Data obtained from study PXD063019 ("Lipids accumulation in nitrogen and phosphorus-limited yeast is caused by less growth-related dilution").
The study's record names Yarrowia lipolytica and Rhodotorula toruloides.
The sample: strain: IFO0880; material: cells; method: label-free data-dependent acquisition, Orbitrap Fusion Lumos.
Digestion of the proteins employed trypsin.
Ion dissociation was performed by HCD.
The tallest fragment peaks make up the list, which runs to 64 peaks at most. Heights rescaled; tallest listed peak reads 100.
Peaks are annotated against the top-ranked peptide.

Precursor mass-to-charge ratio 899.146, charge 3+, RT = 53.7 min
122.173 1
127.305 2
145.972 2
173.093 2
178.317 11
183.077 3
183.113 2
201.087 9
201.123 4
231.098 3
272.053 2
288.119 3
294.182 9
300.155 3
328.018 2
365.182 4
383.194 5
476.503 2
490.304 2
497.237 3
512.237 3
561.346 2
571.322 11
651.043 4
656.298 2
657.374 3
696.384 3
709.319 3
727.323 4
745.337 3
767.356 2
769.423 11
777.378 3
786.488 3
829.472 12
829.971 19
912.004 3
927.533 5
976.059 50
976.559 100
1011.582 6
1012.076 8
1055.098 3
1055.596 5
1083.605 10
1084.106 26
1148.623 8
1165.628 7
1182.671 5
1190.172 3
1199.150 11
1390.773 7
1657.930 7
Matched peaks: 173.093 a2; 183.077 b2-18; 201.087 b2; 288.119 int. TEG; 294.182 int. PPV; 300.155 b3; 383.194 b4-18; 490.304 int. PPVPV; 512.237 b5-18; 561.346 int. PPVPVA; 571.322 y5; 656.298 b7-18; 727.323 b8-18; 745.337 b8; 769.423 y7; 829.472 y16^2; 829.971 y16^2 iso1; 927.533 y18^2; 976.059 y19^2; 976.559 y19^2 iso1; 1011.582 y20^2; 1012.076 y20^2 iso1; 1055.098 y21^2; 1055.596 y21^2 iso1; 1083.605 y22^2; 1165.628 y11; 1390.773 y13; 1657.930 y16
Call: EAVTEGSAPPVPVAPKPEAVPTPAQQK [probable]
Modifications: none; Formula: C120H195N31O39; Calculated monoisotopic mass: 2694.4228 Da; Matched intensity: 73%; Measured neutral mass: 2694.416 Da; Peptide ends: one end was not made by the enzyme